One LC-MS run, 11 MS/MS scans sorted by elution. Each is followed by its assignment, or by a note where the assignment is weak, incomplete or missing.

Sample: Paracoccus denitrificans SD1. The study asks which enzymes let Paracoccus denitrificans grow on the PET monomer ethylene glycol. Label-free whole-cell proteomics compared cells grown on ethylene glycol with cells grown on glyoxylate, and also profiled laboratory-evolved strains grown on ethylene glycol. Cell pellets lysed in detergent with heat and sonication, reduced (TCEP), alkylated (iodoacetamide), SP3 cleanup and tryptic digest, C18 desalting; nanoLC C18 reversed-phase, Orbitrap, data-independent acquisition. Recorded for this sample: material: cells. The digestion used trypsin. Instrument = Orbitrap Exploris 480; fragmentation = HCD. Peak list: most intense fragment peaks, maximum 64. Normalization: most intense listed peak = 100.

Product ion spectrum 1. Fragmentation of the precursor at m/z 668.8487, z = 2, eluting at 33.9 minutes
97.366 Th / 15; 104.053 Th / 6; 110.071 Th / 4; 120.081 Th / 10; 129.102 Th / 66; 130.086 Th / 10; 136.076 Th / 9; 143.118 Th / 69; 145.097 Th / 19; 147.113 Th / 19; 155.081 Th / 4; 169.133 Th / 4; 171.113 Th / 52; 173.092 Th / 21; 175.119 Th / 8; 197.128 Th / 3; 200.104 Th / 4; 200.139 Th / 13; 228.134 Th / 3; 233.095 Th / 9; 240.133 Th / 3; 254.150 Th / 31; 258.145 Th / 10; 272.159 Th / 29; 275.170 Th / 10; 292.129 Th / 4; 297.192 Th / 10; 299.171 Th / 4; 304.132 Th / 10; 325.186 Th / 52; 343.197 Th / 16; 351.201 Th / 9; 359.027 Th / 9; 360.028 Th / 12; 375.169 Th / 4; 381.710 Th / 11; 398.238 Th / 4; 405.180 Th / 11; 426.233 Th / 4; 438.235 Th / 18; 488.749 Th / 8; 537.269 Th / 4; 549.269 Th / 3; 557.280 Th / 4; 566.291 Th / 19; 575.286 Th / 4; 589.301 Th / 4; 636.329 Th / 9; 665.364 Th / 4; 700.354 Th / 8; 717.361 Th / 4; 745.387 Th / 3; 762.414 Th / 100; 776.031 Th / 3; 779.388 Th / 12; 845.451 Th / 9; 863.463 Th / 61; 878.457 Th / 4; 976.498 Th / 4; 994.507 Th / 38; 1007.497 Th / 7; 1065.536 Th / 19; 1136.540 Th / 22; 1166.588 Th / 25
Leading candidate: AVTAMTPVQYQK
P(correct): 99%
Intensity explained: 83%
Cleavages seen: 10 of 11
Residues the ladder does not order: A1-V2
Explained peaks: y6 762.414 | a2 143.118 | y1-H2O 129.102 | y7 863.463 | b4-H2O 325.186 | b2 171.113 | y8 994.507 | b3-H2O 254.150 | b3 272.159 | y10 1166.588 | int. TA 173.092 | y9 1065.536 | int. TA-CO 145.097 | y1 147.113 | y4 566.291 | y3 438.235 | b4 343.197 | int. VQ-CO 200.139 | y6^2+ 381.710 | int. TAMT 405.180 | y2 275.170 | y2-NH3 258.145 | int. TAM 304.132 | y1-NH3 130.086 | immonium Y 136.076 | int. MT 233.095 | y7-H2O 845.451 | y8-H2O^2+ 488.749 | immonium M 104.053 | int. QY 292.129 | b6 575.286 | int. TA-H2O 155.081 | int. TPVQ 426.233 | b6-H2O 557.280 | int. PV-CO 169.133 | y8-H2O 976.498 | y5 665.364 | y4-NH3 549.269 | int. PV 197.128 | int. VQ 228.134 | y6-NH3 745.387

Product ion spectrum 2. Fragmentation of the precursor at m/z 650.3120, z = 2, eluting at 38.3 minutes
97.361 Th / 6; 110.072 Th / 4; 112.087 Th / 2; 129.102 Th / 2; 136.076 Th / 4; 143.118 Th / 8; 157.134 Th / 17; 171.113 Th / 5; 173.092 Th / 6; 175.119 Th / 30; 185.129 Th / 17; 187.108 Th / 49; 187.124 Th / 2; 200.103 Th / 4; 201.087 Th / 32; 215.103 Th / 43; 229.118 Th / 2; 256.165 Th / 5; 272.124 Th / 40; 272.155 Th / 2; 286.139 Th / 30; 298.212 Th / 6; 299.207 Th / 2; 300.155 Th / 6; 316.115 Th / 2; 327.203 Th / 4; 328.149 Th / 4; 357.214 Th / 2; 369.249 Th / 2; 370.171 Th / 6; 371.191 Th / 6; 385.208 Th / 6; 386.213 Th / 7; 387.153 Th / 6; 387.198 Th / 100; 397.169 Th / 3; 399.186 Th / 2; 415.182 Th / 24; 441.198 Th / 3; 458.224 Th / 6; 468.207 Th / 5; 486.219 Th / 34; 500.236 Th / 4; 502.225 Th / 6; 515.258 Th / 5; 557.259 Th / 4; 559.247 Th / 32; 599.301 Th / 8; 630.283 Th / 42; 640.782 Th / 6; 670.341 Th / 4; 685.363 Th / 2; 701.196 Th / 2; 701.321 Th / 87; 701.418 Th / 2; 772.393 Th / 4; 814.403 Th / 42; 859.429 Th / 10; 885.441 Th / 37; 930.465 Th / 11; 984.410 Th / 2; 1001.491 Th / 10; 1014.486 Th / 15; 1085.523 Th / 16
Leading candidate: DVAEAIAAGDPDR
P(correct): 99%
Intensity explained: 87%
Cleavages seen: 10 of 12
Residues the ladder does not order: D1-V2, P11-D12
Explained peaks: y3 387.198 | y7 701.321 | a2 187.108 | b2 215.103 | y8 814.403 | y6 630.283 | int. AEA 272.124 | y9 885.441 | b5 486.219 | y5 559.247 | int. AE 201.087 | y1 175.119 | b3 286.139 | b4 415.182 | int. AI-CO 157.134 | int. AI 185.129 | y11 1085.523 | y10 1014.486 | int. VA-CO 143.118 | b6 599.301 | y3-NH3 370.171 | a5 458.224 | int. VAE 300.155 | int. VAEA 371.191 | y4 502.225 | int. AE-CO 173.092 | int. AEAI 385.208 | int. AIA 256.165 | b5-H2O 468.207 | int. VA 171.113 | int. AAG 200.103 | int. AIAA 327.203 | b7 670.341 | b4-H2O 397.169 | immonium R-NH3 112.087

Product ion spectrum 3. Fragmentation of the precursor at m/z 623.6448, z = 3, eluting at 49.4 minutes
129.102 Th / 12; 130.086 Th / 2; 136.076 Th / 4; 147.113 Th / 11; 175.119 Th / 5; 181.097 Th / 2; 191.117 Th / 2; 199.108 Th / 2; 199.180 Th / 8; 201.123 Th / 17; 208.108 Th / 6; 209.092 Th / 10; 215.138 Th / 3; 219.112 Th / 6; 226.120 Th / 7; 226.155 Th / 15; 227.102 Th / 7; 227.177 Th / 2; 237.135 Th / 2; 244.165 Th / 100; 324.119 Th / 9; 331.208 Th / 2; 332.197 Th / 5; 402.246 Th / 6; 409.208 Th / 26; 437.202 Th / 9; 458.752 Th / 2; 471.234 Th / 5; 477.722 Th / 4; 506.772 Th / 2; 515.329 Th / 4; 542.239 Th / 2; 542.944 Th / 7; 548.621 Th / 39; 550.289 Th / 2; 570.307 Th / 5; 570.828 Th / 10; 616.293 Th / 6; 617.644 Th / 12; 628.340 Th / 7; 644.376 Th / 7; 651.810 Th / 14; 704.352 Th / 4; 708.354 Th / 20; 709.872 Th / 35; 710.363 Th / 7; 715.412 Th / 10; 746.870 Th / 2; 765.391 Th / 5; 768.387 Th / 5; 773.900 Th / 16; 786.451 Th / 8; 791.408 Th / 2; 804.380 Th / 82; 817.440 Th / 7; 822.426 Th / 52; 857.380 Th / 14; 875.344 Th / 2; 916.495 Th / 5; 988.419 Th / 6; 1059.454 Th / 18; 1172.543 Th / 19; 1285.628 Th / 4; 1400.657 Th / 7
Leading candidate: HVYAVGDDPEAAELAGVR
P(correct): 90%
Intensity explained: 12%
Cleavages seen: 12 of 17
Residues the ladder does not order: H1-V2, Y3-A4, G6-D8, G16-V17
Explained peaks: b8 857.380 | prec-H2O^3+ 617.644 | y7 715.412 | y8 786.451 | y6 644.376 | y4 402.246 | y1 175.119 | b5 570.307 | b4 471.234 | y5 515.329 | immonium Y 136.076 | b9^2+ 477.722 | y3 331.208 | b2 237.135 | y10^2+ 506.772 | b10^2+ 542.239

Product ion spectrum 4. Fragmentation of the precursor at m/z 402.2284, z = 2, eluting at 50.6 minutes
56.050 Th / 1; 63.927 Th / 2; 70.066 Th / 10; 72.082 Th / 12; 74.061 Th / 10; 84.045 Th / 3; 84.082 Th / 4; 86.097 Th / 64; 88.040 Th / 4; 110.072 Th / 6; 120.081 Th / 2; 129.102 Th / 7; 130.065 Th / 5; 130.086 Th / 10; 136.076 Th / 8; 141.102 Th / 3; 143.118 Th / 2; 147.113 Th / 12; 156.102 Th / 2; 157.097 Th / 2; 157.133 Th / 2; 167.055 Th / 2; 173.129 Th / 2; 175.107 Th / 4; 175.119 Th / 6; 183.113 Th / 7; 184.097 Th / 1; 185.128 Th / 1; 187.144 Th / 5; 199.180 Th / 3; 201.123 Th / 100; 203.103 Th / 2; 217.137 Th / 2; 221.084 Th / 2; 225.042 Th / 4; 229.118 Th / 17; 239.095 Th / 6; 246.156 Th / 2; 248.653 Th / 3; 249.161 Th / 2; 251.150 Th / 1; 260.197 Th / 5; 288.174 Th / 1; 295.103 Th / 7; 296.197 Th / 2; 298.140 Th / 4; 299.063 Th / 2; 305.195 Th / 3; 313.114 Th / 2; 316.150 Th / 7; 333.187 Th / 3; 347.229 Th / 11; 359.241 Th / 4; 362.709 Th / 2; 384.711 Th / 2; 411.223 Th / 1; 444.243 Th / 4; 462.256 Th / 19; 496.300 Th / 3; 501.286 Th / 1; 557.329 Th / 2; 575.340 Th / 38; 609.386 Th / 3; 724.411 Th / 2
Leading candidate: DLIDSLK
P(correct): 99%
Intensity explained: 65%
Cleavages seen: 5 of 6
Residues the ladder does not order: D1-L2
Explained peaks: a2 201.123 | immonium L/I 86.097 | y5 575.340 | y4 462.256 | b2 229.118 | y1 147.113 | y3 347.229 | y1-NH3 130.086 | y1-H2O 129.102 | int. IDS 316.150 | y2 260.197 | int. IDS-H2O 298.140 | a1 88.040 | y4-H2O 444.243 | immonium K-NH3 84.082 | y5-H2O 557.329 | y5^2+ 288.174
Apparently also in the isolation window: TTLYDLHLAR, charge 3, m/z 401.56; its peaks: y1 175.119 | b2 203.103 | y2 246.156 | y3 359.241 | y4 496.300 | y5 609.386 | y6 724.411

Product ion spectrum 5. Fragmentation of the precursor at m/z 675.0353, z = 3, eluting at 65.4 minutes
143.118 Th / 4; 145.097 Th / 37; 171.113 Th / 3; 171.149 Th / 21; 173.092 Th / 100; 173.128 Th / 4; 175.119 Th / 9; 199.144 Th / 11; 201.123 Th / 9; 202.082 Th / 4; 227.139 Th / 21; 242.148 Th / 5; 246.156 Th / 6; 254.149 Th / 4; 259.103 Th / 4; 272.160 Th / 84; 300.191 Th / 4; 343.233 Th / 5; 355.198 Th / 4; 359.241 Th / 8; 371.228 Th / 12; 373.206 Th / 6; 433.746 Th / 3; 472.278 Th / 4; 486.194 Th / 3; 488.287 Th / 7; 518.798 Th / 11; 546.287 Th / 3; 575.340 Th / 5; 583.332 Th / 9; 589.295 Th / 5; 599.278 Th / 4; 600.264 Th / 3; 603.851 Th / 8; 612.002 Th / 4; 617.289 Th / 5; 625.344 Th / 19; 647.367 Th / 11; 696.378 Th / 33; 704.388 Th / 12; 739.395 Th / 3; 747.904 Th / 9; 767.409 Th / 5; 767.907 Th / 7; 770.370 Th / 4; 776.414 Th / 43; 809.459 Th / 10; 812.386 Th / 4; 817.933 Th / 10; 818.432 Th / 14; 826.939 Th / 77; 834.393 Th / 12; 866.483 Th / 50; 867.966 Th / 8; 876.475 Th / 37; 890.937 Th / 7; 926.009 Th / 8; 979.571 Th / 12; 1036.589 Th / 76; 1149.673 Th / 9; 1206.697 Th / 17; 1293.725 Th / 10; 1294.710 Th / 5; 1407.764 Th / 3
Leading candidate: TAVVTGSNSGIGLGIAHELAR
P(correct): 99%
Intensity explained: 90%
Cleavages seen: 19 of 20
Residues the ladder does not order: T1-A2
Explained peaks: b2 173.092 | b3 272.160 | y17^2+ 826.939 | y10 1036.589 | y8 866.483 | y16^2+ 776.414 | a2 145.097 | y18^2+ 876.475 | y6 696.378 | int. VV-CO 171.149 | y5 625.344 | y12 1206.697 | y17-NH3^2+ 818.432 | y14^2+ 704.388 | y9 979.571 | b4 371.228 | int. VV 199.144 | y10^2+ 518.798 | y13^2+ 647.367 | y17-H2O^2+ 817.933 | y13 1293.725 | y7 809.459 | y1 175.119 | int. VT 201.123 | y11 1149.673 | y15^2+ 747.904 | y12^2+ 603.851 | y19^2+ 926.009 | y3 359.241 | y18-NH3^2+ 867.966 | y4 488.287 | y16-NH3^2+ 767.907 | y2 246.156 | a4 343.233 | y16-H2O^2+ 767.409 | int. GIA 242.148 | y11^2+ 575.340 | b5 472.278 | int. AV-CO 143.118 | int. VT-CO 173.128 | int. SN 202.082 | int. GSN 259.103 | int. VVT 300.191 | b3-H2O 254.149 | int. AV 171.113 | y14 1407.764 | y8^2+ 433.746 | y15-NH3^2+ 739.395

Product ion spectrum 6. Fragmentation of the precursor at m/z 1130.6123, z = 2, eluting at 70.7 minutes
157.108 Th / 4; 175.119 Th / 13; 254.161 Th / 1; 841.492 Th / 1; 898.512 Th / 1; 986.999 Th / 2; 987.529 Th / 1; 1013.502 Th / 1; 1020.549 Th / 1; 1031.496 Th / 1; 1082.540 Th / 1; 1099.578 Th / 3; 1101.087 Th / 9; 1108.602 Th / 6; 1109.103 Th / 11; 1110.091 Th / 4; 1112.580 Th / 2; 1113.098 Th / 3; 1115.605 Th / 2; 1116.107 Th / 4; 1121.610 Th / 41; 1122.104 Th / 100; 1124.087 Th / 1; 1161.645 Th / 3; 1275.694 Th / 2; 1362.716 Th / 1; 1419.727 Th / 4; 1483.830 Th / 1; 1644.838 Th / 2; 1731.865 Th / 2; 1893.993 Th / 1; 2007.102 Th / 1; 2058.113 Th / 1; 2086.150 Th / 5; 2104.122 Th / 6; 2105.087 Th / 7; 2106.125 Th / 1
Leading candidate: RPIFYTGGGVINSGPGASQLLR
P(correct): 99%
Intensity explained: 75%
Cleavages seen: 11 of 21
Residues the ladder does not order: F4-I11, P15-A17, Q19-L20
Explained peaks: prec-NH3^2+ 1122.104 | prec-H2O^2+ 1121.610 | y1 175.119 | y21 2104.122 | y1-H2O 157.108 | b14 1419.727 | y11 1099.578 | b11 1161.645 | b12 1275.694 | b17 1644.838 | b18 1731.865 | b20^2+ 986.999 | y19 1893.993 | b13 1362.716 | y9 898.512 | b2 254.161 | y20 2007.102 | y8 841.492 | y11-NH3 1082.540

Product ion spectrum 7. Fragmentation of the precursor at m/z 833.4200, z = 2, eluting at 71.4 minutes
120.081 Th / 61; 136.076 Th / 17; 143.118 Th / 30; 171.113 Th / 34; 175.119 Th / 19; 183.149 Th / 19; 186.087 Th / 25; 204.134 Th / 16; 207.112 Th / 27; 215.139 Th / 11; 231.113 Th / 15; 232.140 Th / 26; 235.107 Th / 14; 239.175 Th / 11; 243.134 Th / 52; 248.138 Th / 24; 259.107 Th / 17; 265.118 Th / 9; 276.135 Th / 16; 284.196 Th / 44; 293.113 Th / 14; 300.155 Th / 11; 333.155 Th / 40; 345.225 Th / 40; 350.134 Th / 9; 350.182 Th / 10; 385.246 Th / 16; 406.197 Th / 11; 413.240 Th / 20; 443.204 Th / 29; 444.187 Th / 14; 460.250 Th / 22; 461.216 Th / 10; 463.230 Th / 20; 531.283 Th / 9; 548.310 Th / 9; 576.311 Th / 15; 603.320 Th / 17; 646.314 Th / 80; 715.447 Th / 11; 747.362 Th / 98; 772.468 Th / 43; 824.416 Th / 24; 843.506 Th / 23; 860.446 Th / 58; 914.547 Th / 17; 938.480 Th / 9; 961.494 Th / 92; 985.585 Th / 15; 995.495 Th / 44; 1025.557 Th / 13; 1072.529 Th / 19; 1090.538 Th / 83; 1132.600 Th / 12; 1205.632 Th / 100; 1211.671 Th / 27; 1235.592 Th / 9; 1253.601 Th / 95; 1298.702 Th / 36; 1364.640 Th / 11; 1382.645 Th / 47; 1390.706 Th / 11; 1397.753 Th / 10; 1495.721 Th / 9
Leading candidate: GLLEYETLTGEDIGR
P(correct): 99%
Intensity explained: 55%
Cleavages seen: 12 of 14
Residues the ladder does not order: G1-L2, G10-E11
Explained peaks: y7 747.362 | y11 1253.601 | y9 961.494 | y10 1090.538 | y6 646.314 | y8 860.446 | int. LE 243.134 | y12 1382.645 | b3 284.196 | y3 345.225 | b2 171.113 | a2 143.118 | y2 232.140 | prec-H2O^2+ 824.416 | y4 460.250 | b4 413.240 | y1 175.119 | y10-H2O 1072.529 | immonium Y 136.076 | a4 385.246 | int. EY 293.113 | int. TL 215.139 | int. LEY 406.197 | y12-H2O 1364.640 | y11-H2O 1235.592 | int. EY-CO 265.118 | y13 1495.721

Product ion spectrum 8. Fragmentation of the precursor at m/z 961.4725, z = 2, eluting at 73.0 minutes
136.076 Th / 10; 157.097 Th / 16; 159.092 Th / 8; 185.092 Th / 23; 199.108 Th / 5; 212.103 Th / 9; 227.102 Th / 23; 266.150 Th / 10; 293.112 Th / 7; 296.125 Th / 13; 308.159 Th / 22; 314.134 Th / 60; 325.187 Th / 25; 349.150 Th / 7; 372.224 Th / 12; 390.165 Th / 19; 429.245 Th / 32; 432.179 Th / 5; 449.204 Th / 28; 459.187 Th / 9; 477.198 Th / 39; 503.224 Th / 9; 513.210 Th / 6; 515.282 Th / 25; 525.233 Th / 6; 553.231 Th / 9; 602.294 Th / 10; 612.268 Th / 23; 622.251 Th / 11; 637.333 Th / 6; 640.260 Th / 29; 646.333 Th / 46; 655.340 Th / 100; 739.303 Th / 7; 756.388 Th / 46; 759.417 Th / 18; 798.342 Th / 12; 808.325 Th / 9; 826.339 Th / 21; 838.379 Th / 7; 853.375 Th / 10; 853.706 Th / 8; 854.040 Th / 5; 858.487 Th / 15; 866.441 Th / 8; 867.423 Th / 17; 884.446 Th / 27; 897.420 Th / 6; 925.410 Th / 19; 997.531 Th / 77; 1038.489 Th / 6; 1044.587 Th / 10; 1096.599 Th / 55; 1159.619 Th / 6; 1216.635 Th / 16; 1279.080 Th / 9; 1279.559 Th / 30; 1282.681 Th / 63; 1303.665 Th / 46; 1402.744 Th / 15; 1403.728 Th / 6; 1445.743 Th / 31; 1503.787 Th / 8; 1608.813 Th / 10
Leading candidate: SPEYYWVLQTPEGPQK
P(correct): 99%
Intensity explained: 71%
Cleavages seen: 11 of 15
Residues the ladder does not order: S1-P2, P11-E12, P14-K16
Explained peaks: y6 655.340 | y9 997.531 | y11 1282.681 | b3 314.134 | y10 1096.599 | y7 756.388 | b4 477.198 | y4 429.245 | y12 1445.743 | b5 640.260 | a4 449.204 | y8 884.446 | int. PE 227.102 | b2 185.092 | a5 612.268 | b6 826.339 | int. PEY 390.165 | b7 925.410 | y8-NH3 867.423 | a2 157.097 | b3-H2O 296.125 | y3 372.224 | a6 798.342 | b5-H2O 622.251 | immonium Y 136.076 | y13 1608.813 | b4-H2O 459.187 | int. PEYY 553.231 | b6-H2O 808.325 | y8-H2O 866.441 | immonium W 159.092 | int. PEYYW 739.303 | int. EY 293.112 | int. PEYYWV 838.379 | y6-H2O 637.333 | b8 1038.489 | a7 897.420 | int. YYW 513.210 | int. TP 199.108
Apparently also in the isolation window: SFNATVSGDSVVLPGVMSR, charge 2, m/z 961.99; its peaks: b3 349.150 | y6 646.333 | y7 759.417 | y8 858.487 | y10 1044.587 | y11 1159.619 | y12 1216.635 | y13 1303.665 | y14 1402.744 | y15 1503.787

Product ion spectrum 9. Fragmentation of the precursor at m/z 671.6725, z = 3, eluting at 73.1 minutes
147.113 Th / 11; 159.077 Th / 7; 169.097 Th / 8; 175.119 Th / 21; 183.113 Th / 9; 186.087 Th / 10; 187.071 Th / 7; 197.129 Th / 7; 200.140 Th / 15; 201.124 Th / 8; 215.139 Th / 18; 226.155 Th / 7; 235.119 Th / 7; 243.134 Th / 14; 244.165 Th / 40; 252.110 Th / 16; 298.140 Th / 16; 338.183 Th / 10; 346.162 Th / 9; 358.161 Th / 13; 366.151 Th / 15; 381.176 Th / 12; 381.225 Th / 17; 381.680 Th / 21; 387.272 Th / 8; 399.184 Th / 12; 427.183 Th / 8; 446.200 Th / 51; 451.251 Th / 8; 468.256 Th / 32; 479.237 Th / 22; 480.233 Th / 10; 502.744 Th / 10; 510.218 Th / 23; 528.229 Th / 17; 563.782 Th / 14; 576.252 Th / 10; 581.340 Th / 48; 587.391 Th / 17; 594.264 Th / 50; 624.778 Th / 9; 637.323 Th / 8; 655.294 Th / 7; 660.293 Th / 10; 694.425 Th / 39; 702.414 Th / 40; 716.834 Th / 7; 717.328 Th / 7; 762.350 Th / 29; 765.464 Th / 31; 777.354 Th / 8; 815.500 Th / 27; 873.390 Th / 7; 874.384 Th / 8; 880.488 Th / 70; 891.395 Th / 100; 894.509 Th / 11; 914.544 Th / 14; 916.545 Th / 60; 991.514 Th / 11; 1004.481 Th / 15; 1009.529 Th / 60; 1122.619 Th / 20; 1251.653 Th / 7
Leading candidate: GGHNIDPAEIEDALLSHPK
P(correct): 99%
Intensity explained: 71%
Cleavages seen: 16 of 18
Residues the ladder does not order: G1-H3
Explained peaks: b9 891.395 | y8 880.488 | y9 1009.529 | b9^2+ 446.200 | b6 594.264 | y5 581.340 | y2 244.165 | y6 694.425 | y4 468.256 | y7 765.464 | b8 762.350 | b5 479.237 | b8^2+ 381.680 | y10 1122.619 | int. EI-CO 215.139 | y3 381.225 | b3 252.110 | int. PAE 298.140 | b4 366.151 | b10 1004.481 | int. EI 243.134 | int. IED 358.161 | y1 147.113 | y9-H2O 991.514 | b6-H2O 576.252 | b13^2+ 660.293 | b10^2+ 502.744 | int. LSH 338.183 | b7^2+ 346.162 | b12^2+ 624.778 | int. LS-H2O 183.113 | int. LS 201.124 | int. PA 169.097 | int. DA-CO 159.077 | int. HP 235.119 | b9-H2O 873.390 | y11 1251.653 | int. DA 187.071 | int. PAEIED 655.294 | b14^2+ 716.834 | y2-H2O 226.155

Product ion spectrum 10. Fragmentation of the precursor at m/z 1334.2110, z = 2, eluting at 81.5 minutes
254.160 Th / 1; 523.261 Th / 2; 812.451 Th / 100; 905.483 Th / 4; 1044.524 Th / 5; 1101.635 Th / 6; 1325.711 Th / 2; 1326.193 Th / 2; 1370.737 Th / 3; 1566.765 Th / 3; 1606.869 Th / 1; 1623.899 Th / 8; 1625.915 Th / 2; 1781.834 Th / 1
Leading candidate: IASASTLVDADPRPGDLVATQGLFPR
P(correct): 60%
Explained peaks: y15^2+ 812.451 | y15 1623.899 | y10 1101.635 | b11 1044.524 | y17^2+ 905.483 | b16 1566.765 | y13 1370.737 | int. PRPGD 523.261 | prec-NH3^2+ 1325.711 | y15-NH3 1606.869 | y2-H2O 254.160

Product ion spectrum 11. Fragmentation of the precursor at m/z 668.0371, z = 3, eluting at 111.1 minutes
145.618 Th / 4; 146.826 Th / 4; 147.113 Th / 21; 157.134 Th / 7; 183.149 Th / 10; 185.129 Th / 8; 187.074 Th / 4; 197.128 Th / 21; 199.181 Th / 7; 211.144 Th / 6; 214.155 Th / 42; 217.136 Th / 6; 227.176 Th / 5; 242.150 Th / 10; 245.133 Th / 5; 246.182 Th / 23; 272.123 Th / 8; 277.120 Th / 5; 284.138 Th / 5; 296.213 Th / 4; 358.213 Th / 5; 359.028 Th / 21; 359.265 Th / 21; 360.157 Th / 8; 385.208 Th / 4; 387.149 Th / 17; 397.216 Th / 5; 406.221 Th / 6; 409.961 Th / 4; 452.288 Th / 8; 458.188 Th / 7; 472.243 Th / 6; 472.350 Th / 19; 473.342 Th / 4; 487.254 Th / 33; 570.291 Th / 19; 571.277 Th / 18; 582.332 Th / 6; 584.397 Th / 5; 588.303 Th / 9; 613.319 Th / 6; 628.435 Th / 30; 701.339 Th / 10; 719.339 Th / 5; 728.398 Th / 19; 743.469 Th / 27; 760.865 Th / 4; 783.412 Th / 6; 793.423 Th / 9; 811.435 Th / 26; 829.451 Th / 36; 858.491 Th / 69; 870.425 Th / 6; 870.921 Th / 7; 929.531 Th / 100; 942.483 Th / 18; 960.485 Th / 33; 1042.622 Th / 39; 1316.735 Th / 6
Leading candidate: QLPLFETMLADDGVILVK
P(correct): 99%
Intensity explained: 78%
Cleavages seen: 13 of 17
Residues the ladder does not order: Q1-L2, P3-L4, F5-E6, G13-V14
Explained peaks: y9 929.531 | y8 858.491 | a2 214.155 | y10 1042.622 | b7 829.451 | b8 960.485 | int. PLFE 487.254 | y6 628.435 | y7 743.469 | b7-H2O 811.435 | y2 246.182 | y3 359.265 | y1 147.113 | b6 728.398 | y4 472.350 | b8-H2O 942.483 | int. DDGV 387.149 | b2 242.150 | int. LP-CO 183.149 | int. PLFET 588.303 | int. DGV 272.123 | int. LA 185.129 | b4 452.288 | int. LA-CO 157.134 | int. IL-CO 199.181 | b5-NH3 582.332 | int. LP 211.144 | int. ML-CO 217.136 | int. FE 277.120 | int. PLFETM 719.339 | int. PLF 358.213 | int. IL 227.176 | int. ML 245.133 | int. DGVI 385.208 | int. AD 187.074